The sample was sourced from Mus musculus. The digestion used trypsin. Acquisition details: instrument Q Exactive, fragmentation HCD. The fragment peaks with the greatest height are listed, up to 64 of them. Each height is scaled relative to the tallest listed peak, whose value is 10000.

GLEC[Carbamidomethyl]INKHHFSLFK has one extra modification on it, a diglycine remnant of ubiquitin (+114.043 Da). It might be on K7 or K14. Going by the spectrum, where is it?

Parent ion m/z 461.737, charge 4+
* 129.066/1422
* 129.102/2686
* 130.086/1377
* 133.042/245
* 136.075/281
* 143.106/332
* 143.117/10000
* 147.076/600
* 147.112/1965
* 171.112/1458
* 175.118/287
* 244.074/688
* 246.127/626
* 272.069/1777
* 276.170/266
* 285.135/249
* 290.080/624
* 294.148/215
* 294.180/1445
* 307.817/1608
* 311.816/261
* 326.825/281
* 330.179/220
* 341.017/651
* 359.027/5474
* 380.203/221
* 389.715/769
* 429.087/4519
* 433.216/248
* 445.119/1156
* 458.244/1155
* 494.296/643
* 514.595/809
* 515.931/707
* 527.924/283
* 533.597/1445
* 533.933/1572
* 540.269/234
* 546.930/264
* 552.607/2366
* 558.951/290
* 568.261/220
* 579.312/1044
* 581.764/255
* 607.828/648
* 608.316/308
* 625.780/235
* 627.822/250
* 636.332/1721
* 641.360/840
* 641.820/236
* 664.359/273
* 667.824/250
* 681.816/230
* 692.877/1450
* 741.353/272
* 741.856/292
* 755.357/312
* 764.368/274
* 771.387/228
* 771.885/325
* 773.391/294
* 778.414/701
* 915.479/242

y1 at 147.112, y2 at 294.180 and y7++ at 458.244 will fit K7 but will not fit K14. The modification is located at K7, i.e. GLEC[Carbamidomethyl]INK[GG]HHFSLFK.

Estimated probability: 99%
What each peak is: {"129.102": "y1-H2O", "130.086": "y1-NH3", "133.042": "imm(C(cam))", "143.117": "a2", "147.112": "y1", "171.112": "b2", "272.069": "int EC[Carbamidomethyl]-H2O", "276.170": "y2-H2O", "285.135": "int HF", "290.080": "int EC[Carbamidomethyl]", "294.180": "y2", "380.203": "int K[GG]H", "389.715": "y6++", "458.244": "y7++", "494.296": "y4", "579.312": "y8++", "627.822": "y9-NH3++", "636.332": "y9++", "641.360": "y5", "692.877": "y10++", "915.479": "y7"}